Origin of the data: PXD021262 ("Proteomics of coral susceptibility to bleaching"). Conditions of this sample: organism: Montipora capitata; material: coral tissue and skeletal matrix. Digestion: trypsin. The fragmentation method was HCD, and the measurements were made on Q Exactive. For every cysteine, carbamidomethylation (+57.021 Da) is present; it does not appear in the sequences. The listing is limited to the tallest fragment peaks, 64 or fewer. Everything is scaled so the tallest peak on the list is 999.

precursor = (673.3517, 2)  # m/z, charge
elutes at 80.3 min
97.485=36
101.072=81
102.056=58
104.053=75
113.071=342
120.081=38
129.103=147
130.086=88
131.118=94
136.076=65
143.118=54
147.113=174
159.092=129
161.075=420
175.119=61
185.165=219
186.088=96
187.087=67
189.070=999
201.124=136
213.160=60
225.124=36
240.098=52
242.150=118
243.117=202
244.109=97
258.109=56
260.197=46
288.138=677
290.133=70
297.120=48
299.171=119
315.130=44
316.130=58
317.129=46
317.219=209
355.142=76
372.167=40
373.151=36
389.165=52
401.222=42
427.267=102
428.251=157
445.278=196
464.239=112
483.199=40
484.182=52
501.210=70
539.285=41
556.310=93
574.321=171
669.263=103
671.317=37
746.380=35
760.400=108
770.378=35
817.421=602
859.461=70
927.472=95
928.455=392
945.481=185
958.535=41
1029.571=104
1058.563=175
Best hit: none found